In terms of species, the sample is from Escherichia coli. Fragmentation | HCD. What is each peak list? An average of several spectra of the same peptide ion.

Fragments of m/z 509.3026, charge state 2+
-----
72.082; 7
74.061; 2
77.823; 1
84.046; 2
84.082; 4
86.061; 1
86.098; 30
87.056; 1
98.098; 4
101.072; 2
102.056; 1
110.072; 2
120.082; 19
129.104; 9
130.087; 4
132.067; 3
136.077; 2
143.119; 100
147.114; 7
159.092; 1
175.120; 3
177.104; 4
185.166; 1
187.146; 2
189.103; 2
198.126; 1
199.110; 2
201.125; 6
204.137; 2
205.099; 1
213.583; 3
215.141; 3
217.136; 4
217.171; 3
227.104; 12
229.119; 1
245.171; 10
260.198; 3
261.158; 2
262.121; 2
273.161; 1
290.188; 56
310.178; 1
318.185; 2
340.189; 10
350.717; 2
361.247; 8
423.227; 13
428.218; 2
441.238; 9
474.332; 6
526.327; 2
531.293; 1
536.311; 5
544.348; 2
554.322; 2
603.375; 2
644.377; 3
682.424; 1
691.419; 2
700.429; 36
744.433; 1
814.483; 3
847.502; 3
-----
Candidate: (cam)-LFPEITIK
Estimated confidence: 99%
Alternative assignments: nothing close
Modified residues: carbamidomethylation on the N-terminus
Formula: C49H80N10O13
Share of listed intensity explained: 76%
Bond coverage: 7 of 7
Species: Escherichia coli
Identified fragments: {"147.114": "y1", "260.198": "y2", "361.247": "y3", "474.332": "y4", "603.375": "y5", "700.429": "y6", "350.717": "y6^2+", "847.502": "y7", "318.185": "b2", "129.104": "y1-18", "130.087": "y1-17", "682.424": "y6-18", "143.119": "a1", "290.188": "a2", "187.146": "internal-IT-28", "199.110": "internal-PE-28", "215.141": "internal-IT", "227.104": "internal-PE", "340.189": "internal-PEI", "441.238": "internal-PEIT", "554.322": "internal-PEITI", "74.061": "imm(T)", "84.046": "imm(E-18)", "84.082": "imm(K-17)", "86.098": "imm(L/I)", "102.056": "imm(E)", "120.082": "imm(F)"}